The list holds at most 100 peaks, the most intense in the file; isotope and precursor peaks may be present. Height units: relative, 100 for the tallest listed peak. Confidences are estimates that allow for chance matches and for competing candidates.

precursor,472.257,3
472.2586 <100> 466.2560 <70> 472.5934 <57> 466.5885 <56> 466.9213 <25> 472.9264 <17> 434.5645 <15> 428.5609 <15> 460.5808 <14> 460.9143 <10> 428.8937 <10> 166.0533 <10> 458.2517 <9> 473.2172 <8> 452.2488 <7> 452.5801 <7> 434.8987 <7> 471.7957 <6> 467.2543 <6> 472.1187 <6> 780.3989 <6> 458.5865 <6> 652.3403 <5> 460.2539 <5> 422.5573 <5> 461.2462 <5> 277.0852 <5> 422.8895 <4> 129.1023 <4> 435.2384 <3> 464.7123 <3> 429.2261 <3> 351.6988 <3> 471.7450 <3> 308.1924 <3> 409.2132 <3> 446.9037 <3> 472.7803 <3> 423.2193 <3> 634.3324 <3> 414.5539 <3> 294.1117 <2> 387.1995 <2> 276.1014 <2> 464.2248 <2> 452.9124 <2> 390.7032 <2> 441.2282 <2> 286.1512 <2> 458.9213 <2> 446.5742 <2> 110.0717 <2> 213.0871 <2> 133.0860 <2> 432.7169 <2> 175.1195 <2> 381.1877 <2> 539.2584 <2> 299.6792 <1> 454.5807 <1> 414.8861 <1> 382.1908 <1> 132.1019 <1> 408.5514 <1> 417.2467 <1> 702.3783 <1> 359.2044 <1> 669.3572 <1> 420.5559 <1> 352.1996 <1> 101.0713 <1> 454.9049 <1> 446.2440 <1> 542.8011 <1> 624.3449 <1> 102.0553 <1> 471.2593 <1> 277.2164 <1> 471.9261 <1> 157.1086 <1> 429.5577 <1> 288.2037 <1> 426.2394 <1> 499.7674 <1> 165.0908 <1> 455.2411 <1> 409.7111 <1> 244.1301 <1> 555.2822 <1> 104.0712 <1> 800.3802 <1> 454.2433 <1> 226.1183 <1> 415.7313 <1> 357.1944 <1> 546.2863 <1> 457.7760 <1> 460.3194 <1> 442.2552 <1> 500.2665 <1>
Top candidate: RERRDREERL
Est. probability: 99%
Formula: C55H99N25O19
Calculated mass: 1413.7549 Da
Backbone bonds with an ion: 8 of 9
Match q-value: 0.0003
Precursor neutral mass: 1413.749 Da
Identified fragments:
* 102.0553 = immonium E
* 132.1019 = y1
* 286.1512 = b2
* 288.2037 = y2
* 299.6792 = b4²⁺
* 351.6988 = y5²⁺
* 352.1996 = y5²⁺ iso1
* 357.1944 = b5²⁺
* 409.2132 = y6²⁺
* 409.7111 = y6²⁺ iso1
* 417.2467 = y3
* 426.2394 = b6-H2O²⁺
* 442.2552 = b3
* 466.2560 = precursor-H2O³⁺
* 466.5885 = precursor-H2O³⁺ iso1
* 466.9213 = precursor-H2O³⁺ iso2
* 467.2543 = precursor-H2O³⁺ iso3
* 472.2586 = precursor³⁺
* 472.5934 = precursor³⁺ iso1
* 472.9264 = precursor³⁺ iso2
* 499.7674 = b7²⁺
* 500.2665 = b7²⁺ iso1
* 546.2863 = y4
* 555.2822 = b8-H2O²⁺
* 800.3802 = y6-NH3
Probably mixed in: KDHASIQM(+15.99)/2 at m/z 473.23, with y1 166.0533, b2 244.1301, y2 294.1117, b3 381.1877, b5 539.2584, b6 652.3403, b7 780.3989

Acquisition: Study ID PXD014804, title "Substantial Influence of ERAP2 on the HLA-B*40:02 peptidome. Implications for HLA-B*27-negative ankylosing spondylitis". Organism(s): Homo sapiens. Recorded for this sample: strain: HMy2.C1R transfected with HLA-B*40:02; material: B lymphoblastoid cells; extract: HLA class I-bound peptides (W6/32 immunoaffinity, acid elution). The peptides were not produced by a protease digestion step. How were the spectra acquired? On Q Exactive, using HCD.